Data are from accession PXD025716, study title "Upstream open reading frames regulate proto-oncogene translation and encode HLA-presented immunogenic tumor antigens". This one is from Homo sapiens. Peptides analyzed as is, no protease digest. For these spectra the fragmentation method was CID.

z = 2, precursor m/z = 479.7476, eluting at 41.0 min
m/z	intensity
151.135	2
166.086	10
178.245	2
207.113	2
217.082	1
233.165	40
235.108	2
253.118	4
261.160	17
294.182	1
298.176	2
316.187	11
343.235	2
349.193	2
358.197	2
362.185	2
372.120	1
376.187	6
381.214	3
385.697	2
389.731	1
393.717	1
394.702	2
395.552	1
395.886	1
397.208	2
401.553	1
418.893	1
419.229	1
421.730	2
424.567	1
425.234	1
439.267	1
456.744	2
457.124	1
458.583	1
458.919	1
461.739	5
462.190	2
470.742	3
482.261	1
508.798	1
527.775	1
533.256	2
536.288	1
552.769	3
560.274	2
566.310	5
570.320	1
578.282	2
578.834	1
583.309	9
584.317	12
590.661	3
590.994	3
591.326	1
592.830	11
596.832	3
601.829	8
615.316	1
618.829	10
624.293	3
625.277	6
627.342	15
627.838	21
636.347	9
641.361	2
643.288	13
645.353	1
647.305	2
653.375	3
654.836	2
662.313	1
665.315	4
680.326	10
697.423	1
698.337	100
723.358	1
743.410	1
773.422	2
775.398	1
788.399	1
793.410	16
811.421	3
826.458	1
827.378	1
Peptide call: FIDTTSKF
Confidence: confident, 99%
Mods: none
Chemical formula: C45H67N9O14
Calculated mass: 957.4807 Da
Precursor error: -0.1 ppm
Bonds covered: 7 of 7
Stretches of unproven order: none
Fragment annotation: 166.086 y1, 294.182 y2, 381.214 y3, 482.261 y4, 583.309 y5, 698.337 y6, 811.421 y7, 261.160 b2, 376.187 b3, 578.282 b5, 665.315 b6, 793.410 b7, 397.208 b7++, 680.326 y6-H2O, 560.274 b5-H2O, 647.305 b6-H2O, 775.398 b7-H2O, 233.165 a2, 470.742 precursor-H2O++, 217.082 internal DT